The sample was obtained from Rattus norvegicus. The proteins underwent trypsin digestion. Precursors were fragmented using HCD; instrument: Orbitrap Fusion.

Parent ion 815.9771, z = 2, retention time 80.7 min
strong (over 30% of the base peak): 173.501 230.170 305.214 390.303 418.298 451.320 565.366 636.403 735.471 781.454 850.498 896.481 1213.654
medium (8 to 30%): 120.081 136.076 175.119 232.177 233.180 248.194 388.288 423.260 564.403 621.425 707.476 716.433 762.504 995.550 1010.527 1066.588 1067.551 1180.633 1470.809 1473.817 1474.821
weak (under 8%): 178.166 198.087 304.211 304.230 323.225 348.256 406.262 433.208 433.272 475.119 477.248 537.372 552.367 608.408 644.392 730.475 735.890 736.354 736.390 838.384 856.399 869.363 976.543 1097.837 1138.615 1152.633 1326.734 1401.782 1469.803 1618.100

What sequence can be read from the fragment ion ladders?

Neutral precursor mass: 1629.940 Da, from m/z 815.9771 at charge 2+.

y fragments, read from the C-terminus, starting with one water and one proton (19.018):
y1 451.320: +432.302 = K(+304.21)
y2 564.403: +113.083 = L/I
y3 621.425: +57.022 = G
y4 781.454: +160.029 = C(+57.02)
y5 896.481: +115.027 = D
y6 995.550: +99.069 = V
y7 1066.588: +71.038 = A
y8 1213.654: +147.066 = F
The whole peptide (MH+) lies 417.29 above the last y ion, matching L/I with the terminal +304.21

The b series is read from the N-terminus and starts from a proton (1.007):
b1 418.298: +417.291 = L/I with the terminal +304.21
b2 565.366: +147.068 = F
b3 636.403: +71.037 = A
b4 735.471: +99.068 = V
b5 850.498: +115.027 = D
b6 1010.527: +160.029 = C(+57.02)
b7 1067.551: +57.024 = G
b8 1180.633: +113.082 = L/I
End of the b ladder to MH+ - H2O: 432.30 = K(+304.21)

It matches (tmtpro)-IFAVDC(cam)GLK(tmtpro), which is 1629.941 Da by calculation. Telling L from I takes more than these masses.

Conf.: very high
Assignments:
* 120.081 = immonium F
* 305.214 = tag ion
* 390.303 = a1+
* 418.298 = b1+
* 433.208 = int. FAVD
* 451.320 = y1+
* 537.372 = a2+
* 564.403 = y2+
* 565.366 = b2+
* 608.408 = a3+
* 621.425 = y3+
* 636.403 = b3+
* 707.476 = a4+
* 735.471 = b4+
* 781.454 = y4+
* 850.498 = b5+
* 896.481 = y5+
* 995.550 = y6+
* 1010.527 = b6+
* 1066.588 = y7+
* 1067.551 = b7+
* 1152.633 = a8+
* 1180.633 = b8+
* 1213.654 = y8+